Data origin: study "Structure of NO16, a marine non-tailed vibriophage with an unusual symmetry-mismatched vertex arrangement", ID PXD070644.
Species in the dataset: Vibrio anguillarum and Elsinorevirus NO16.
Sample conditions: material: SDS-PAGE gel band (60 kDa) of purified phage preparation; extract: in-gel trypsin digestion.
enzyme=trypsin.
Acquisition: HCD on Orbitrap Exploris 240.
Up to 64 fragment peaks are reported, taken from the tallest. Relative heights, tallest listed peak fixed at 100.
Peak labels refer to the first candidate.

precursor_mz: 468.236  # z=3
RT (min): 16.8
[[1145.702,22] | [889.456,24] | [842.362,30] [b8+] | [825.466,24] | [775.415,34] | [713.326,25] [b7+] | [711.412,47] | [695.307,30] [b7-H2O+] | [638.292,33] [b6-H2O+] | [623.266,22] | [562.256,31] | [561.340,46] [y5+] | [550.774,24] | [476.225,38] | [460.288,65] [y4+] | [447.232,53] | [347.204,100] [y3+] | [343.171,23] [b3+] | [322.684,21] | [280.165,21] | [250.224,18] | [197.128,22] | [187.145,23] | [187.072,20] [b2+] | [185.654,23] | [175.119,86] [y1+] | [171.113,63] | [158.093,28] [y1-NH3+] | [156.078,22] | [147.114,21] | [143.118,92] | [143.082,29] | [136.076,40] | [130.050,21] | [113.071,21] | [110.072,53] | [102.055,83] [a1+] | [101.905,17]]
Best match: EGRPSEGETLTAR (prob. 99%)
Modified residues: none
Calculated monoisotopic mass: 1401.6848 Da
Explained intensity: 41%
Backbone bonds with an ion: 7 of 12
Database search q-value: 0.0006
Species: Vibrio anguillarum
Order taken from the database: E1-G2, P4-G7, T11-A12